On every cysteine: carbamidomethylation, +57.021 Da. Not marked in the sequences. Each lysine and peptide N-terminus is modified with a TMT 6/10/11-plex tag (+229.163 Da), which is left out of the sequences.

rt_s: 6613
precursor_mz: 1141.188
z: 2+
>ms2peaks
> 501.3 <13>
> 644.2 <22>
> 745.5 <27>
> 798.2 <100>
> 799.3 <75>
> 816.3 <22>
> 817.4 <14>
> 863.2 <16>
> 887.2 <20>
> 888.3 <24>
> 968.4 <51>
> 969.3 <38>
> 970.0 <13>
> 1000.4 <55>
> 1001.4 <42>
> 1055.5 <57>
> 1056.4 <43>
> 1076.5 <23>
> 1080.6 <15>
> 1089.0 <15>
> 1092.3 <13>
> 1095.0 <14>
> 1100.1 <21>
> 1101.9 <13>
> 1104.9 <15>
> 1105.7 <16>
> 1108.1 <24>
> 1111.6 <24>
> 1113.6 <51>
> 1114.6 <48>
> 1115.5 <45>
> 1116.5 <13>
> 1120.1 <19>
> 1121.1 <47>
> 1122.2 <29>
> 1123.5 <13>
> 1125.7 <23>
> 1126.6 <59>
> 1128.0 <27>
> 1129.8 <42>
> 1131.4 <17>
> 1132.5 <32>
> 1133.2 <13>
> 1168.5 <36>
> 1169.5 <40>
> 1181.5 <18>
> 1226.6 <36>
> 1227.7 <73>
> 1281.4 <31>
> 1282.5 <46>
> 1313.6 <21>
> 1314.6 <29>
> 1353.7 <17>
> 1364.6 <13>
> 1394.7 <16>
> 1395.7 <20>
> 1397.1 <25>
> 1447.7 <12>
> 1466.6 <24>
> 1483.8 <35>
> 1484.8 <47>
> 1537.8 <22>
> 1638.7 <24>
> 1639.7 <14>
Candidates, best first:
1) TTVLTAALLLSGIPAEVINR, probability 0.99
Modifications: only the fixed ones | Elemental formula: C100[13C]4H182N25[15N]O30 | Monoisotopic mass: 2280.3620 Da | Share of listed intensity explained: 39% | Bond coverage: 8 of 19 | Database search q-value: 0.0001 | Observed mass: 2280.361 Da | Residues whose order the peaks leave open: T1-L4, T5-A6, G12-I13, P14-R20
Assigned peaks:
| m/z | ion |
|---|---|
| 644.2 | b4 |
| 798.2 | y7 |
| 816.3 | b6 |
| 817.4 | b6 M+1 |
| 887.2 | b7 |
| 968.4 | y9 |
| 969.3 | y9 M+1 |
| 1000.4 | b8 |
| 1001.4 | b8 M+1 |
| 1055.5 | y10 |
| 1056.4 | y10 M+1 |
| 1113.6 | b9 |
| 1132.5 | precursor-H2O^2 |
| 1168.5 | y11 |
| 1226.6 | b10 |
| 1281.4 | y12 |
| 1313.6 | b11 |
| 1394.7 | y13 |
| 1447.7 | y14-H2O |
| 1483.8 | b13 |

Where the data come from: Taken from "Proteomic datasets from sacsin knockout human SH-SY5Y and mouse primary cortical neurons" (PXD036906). The specimen is from Mus musculus. The peptides come from proteins digested with trypsin. How were the ions fragmented? By CID. MS2 resolution: low (0.5 m/z tolerance).